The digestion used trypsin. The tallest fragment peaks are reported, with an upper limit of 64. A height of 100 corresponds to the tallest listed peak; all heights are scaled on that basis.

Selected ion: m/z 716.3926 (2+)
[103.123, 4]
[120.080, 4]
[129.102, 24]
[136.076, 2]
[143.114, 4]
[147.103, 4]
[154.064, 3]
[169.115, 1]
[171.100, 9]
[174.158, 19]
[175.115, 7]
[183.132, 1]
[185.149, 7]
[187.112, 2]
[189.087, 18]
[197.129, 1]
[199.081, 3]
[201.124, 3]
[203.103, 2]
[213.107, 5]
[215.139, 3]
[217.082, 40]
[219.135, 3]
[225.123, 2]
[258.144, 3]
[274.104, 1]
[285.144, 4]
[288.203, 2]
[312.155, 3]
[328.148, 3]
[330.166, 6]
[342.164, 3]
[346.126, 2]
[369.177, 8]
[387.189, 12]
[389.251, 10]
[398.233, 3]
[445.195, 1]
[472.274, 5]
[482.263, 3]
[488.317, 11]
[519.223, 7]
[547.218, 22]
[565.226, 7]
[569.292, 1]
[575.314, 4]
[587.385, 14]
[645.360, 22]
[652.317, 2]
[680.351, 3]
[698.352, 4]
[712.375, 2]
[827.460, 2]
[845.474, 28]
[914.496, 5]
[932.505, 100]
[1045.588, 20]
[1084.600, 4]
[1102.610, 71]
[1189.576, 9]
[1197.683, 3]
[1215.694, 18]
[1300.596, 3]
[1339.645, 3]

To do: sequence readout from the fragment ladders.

Neutral mass 1430.771 Da (precursor m/z 716.3926, 2+).

The y-ion series, read from the C-terminus, with a start of 19.018 (water plus a proton):
y2 288.203: +269.185 = possibly L/I + R (order not shown)
y3 389.251: +101.048 = T
y4 488.317: +99.066 = V
y5 587.385: +99.068 = V
y7 845.474: +258.089 = perhaps E + E
y8 932.505: +87.031 = S
y9 1045.588: +113.083 = L/I
y10 1102.610: +57.022 = G
y11 1215.694: +113.084 = L/I
Remainder from the last y ion to MH+: 216.08 = possibly C + L/I, or D + T, or E + S (order not shown)

b ions in order from the N-terminus, measured from a proton (1.007):
b2 217.082: +216.075 = possibly C + L/I, or D + T, or E + S (order not shown)
b3 330.166: +113.084 = L/I
b4 387.189: +57.023 = G

That gives (216.075 Da)LGLS(258.089 Da)VVT(269.185 Da); these steps do not settle the rest. Any L could be I.

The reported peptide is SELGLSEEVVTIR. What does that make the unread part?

The gap of 216.075 is SE, calculated 216.075.
The gap of 258.089 is EE, calculated 258.085.
The gap of 269.185 is IR, calculated 269.185.
Total: 1430.762 Da calculated, 1430.771 Da from the precursor.

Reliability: good
Peak annotations:
y8+	932.505
y10+	1102.610
b2+	217.082
y7+	845.474
y9+	1045.588
a2+	189.087
y11+	1215.694
y5+	587.385
b4+	387.189
y4+	488.317
y3+	389.251
b4-H2O+	369.177
b3+	330.166
y8-H2O+	914.496
y10-H2O+	1084.600
b3-H2O+	312.155
b5-H2O+	482.263
int(GLS)	258.144
y11-H2O+	1197.683
int(LS)	201.124
int(TI)	215.139
int(SEE)	346.126
y7-H2O+	827.460
y2+	288.203
int(TI-H2O)	197.129
int(SEEV)	445.195
b6-H2O+	569.292